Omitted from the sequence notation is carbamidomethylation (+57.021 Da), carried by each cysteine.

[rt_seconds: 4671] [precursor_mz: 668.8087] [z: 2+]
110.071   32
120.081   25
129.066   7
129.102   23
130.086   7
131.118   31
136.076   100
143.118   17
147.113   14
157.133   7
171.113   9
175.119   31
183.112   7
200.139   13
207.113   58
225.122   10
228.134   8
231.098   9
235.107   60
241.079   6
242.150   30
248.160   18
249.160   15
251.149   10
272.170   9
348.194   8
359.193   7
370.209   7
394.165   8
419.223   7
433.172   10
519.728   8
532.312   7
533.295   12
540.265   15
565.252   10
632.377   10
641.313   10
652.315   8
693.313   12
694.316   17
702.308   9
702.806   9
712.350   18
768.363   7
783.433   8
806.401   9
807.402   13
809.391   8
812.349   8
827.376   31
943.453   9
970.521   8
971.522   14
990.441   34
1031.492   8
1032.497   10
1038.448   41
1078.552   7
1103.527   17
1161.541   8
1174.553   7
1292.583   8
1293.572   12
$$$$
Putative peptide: GLQPECCAVFR 90%
Modified residues: only the fixed ones
Chemical formula: C56H89N17O17S2
Calculated mass: 1335.6064 Da
Mass error: -2.6 ppm
Cleavages seen: 5 of 10
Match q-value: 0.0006
Organism: Mus musculus
Precursor neutral mass: 1335.603 Da
Peak annotations: 120.08 -> immonium F; 143.12 -> a2; 171.11 -> b2; 175.12 -> y1; 519.73 -> y8++; 652.32 -> y5; 812.35 -> y6; 1038.45 -> y8
Looks chimeric with: YALYDATYETK (2+), giving 147.11 -> y1; 235.11 -> b2; 248.16 -> y2; 348.19 -> b3; 540.27 -> y4; 641.31 -> y5; 712.35 -> y6; 827.38 -> y7; 990.44 -> y8; 1103.53 -> y9; 1174.55 -> y10

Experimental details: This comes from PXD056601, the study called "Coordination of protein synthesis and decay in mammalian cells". The sample was sourced from Mus musculus. Enzyme used for proteolysis: trypsin. Instrument: Orbitrap Exploris 480 (fragmentation by HCD).